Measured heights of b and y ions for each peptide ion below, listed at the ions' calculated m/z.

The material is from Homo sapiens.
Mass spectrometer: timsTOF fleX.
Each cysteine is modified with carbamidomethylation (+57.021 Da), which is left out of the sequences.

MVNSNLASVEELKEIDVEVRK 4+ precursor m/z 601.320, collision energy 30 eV
772.885	77	b14++
872.478	38	y15++
916.456	31	b9
929.020	67	y16++
986.042	100	y17++
987.547	47	y8
1029.557	57	y18++
1115.642	15	y9

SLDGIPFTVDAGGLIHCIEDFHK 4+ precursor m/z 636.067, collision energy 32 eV
930.493	76	b9
948.424	83	y7
979.975	55	y17++
1028.501	55	y18++
1045.520	28	b10
1085.483	100	y8

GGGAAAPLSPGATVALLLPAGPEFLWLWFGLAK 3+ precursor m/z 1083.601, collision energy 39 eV
834.487	48	y7
866.466	48	y15++
923.009	93	y16++
979.551	23	y17++
1008.511	18	b13
1020.567	100	y8
1107.579	79	b14
1178.616	52	b15
1432.809	38	y27++

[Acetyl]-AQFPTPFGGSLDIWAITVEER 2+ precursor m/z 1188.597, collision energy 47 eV
746.404	18	y6
831.404	42	b7
888.425	75	b8
945.446	80	b9
1003.521	100	y8
1032.479	100	b10
1116.605	58	y9

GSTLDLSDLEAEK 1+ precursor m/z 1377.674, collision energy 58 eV
902.447	58	b9
904.462	85	y8
1031.489	15	b10
1102.526	71	b11
1233.621	100	y11

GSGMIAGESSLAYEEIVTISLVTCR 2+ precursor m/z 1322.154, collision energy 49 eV
848.466	36	y7
877.372	32	b10
949.514	100	y8
990.456	13	b11
1048.582	22	y9
1061.493	54	b12
1161.666	43	y10

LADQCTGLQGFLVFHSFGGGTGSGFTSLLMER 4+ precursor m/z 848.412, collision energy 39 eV
425.229	53	y7++
678.335	62	y13++
746.314	54	b7
844.417	11	b15++
849.450	31	y7
852.406	23	y17++
859.398	27	b8
961.467	30	b17++
987.456	51	b9
989.978	57	b18++
994.470	100	y19++
996.518	42	y8
1018.488	74	b19++
1044.478	21	b10
1046.999	26	b20++
1053.540	59	y9
1097.523	40	b21++
1100.546	11	y21++
1140.572	49	y10
1197.593	12	y11
1323.163	47	y25++
1403.699	57	b13

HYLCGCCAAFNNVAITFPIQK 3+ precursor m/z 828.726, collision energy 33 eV
485.308	99	y4
631.266	44	b5
846.508	100	y7
876.376	48	b15++
917.545	45	y8
926.900	37	b16++
951.327	50	b7
955.966	71	y17++
1000.434	46	b17++
1016.614	74	y9
1022.364	38	b8
1035.982	61	y18++
1093.401	35	b9

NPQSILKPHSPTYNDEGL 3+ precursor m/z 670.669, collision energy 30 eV
653.362	12	b6
911.442	59	b16++
939.953	100	b17++
995.432	12	y9
1102.600	34	b10

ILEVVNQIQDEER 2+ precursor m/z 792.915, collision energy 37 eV
676.290	95	y5
789.374	18	y6
909.540	70	b8
917.432	17	y7
1031.475	18	y8
1037.599	100	b9
1130.544	55	y9
1229.612	20	y10

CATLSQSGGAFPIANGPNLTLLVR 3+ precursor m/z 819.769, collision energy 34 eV
925.583	21	y8
933.409	63	b10
982.604	37	y9
1080.478	100	b11
1167.684	21	y11